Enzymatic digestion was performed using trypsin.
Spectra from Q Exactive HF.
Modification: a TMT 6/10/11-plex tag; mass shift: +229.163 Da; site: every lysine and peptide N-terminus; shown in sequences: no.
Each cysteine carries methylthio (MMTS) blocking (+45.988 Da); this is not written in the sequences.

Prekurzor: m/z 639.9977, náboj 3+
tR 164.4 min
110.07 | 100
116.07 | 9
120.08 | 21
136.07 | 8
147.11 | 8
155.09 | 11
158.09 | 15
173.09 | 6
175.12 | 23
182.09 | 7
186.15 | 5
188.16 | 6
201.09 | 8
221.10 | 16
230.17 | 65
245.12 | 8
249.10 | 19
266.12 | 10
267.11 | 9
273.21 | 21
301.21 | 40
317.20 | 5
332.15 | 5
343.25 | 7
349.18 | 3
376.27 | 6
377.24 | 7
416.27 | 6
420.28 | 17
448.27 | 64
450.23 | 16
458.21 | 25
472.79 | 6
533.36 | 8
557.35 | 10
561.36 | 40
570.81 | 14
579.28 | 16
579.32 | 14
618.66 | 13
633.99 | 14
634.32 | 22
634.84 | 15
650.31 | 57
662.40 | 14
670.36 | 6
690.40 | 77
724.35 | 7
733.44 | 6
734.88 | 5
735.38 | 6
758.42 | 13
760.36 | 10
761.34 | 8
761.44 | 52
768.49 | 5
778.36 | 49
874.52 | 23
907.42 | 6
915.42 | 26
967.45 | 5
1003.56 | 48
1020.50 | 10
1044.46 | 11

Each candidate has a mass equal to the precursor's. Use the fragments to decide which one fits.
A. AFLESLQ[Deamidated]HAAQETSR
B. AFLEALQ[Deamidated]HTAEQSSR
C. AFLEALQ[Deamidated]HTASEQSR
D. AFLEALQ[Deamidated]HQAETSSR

D = AFLEALQ[Deamidated]HQAETSSR. The number of matched b and y ions is 6 for A, 15 for B, 14 for C and 20 for D.

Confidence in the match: very high
Labelled peaks: 110.07 = imm H, 120.08 = imm F, 158.09 = y1-NH3, 173.09 = internal EA-CO, 175.12 = y1, 201.09 = internal EA, 230.17 = whole tag, 245.12 = y2-NH3, 266.12 = internal HQ, 267.11 = internal Q[Deamidated]H, 273.21 = a1, 301.21 = b1, 332.15 = y3-NH3, 349.18 = y3, 420.28 = a2, 448.27 = b2, 450.23 = y4, 458.21 = y8(2+), 533.36 = a3, 561.36 = b3, 570.81 = b8(2+), 579.28 = y5, 633.99 = prec-H2O(3+), 634.32 = prec-NH3(3+), 634.84 = b9(2+), 650.31 = y6, 662.40 = a4, 670.36 = b10(2+), 690.40 = b4, 733.44 = a5, 734.88 = b11(2+), 735.38 = b11(2+) 13C, 760.36 = y7-H2O, 761.34 = y7-NH3, 761.44 = b5, 778.36 = y7, 874.52 = b6, 915.42 = y8, 1003.56 = b7, 1044.46 = y9